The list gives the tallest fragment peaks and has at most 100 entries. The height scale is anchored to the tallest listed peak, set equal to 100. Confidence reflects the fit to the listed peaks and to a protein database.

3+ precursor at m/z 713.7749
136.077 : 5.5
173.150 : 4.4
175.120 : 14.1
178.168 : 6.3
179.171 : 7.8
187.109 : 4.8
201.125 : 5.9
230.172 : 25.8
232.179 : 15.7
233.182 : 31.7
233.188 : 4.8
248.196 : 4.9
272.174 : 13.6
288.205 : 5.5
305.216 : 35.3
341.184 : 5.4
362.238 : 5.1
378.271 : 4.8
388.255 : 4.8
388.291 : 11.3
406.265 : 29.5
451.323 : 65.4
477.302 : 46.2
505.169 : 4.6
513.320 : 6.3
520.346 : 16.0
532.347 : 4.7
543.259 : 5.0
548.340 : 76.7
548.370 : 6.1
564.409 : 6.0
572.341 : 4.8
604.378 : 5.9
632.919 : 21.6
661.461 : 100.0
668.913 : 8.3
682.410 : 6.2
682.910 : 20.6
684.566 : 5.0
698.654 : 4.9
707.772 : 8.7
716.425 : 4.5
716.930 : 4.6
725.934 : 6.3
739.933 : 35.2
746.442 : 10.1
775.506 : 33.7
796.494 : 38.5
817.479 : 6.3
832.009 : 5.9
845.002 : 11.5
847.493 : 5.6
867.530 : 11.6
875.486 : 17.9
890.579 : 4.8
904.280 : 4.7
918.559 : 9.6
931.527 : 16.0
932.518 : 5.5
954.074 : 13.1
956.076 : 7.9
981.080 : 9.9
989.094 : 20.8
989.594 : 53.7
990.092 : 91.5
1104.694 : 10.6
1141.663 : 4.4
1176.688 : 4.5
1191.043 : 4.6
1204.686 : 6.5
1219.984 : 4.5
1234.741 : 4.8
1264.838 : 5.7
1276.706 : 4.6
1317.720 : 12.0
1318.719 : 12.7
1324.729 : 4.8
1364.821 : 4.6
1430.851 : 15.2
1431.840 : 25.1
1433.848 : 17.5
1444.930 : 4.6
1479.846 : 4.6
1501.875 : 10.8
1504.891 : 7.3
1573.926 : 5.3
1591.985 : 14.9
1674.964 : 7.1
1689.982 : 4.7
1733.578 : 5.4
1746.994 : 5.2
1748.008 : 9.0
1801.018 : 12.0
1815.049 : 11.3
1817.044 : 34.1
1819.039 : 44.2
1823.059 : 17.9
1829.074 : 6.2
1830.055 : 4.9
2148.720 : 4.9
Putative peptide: [TMTpro]-TAAPTEGK[TMTpro]NPLK[TMTpro], probability 0.99
Mods: a TMTpro tag on the N-terminus, a TMTpro tag on K8 and a TMTpro tag on K12 | Formula: C77[13C]21H166N18[15N]6O27 | Calculated mass: 2138.2881 Da | Share of listed intensity explained: 46% | Cleavages seen: 9 of 11 | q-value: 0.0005 | Measured neutral mass: 2138.303 Da | Residues whose order the peaks leave open: P4-T5, G7-K8
Marked peaks: 305.216 intact tag; 341.184 int AAPT; 378.271 a(1); 388.255 y(4)^2+; 406.265 b(1); 451.323 y(1); 477.302 b(2); 520.346 a(3); 548.340 b(3); 564.409 y(2); 604.378 int GK[TMTpro]N; 632.919 y(6)^2+; 661.461 y(3); 682.910 b(8)^2+; 707.772 precursor-H2O^3+; 739.933 b(9)^2+; 746.442 b(5); 775.506 y(4); 796.494 y(9)^2+; 817.479 int PTEGK[TMTpro]; 832.009 y(10)^2+; 845.002 b(11)^2+; 847.493 a(6); 867.530 y(11)^2+; 875.486 b(6); 931.527 int PTEGK[TMTpro]N; 1264.838 y(6); 1364.821 b(8); 1591.985 y(9)

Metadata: Material from Mus musculus was analysed. Sample details: run type: fraction series; material: hippocampus; fraction: 9. Digestion protease: trypsin. The instrument in this experiment was Orbitrap Exploris 480; ions were fragmented by HCD.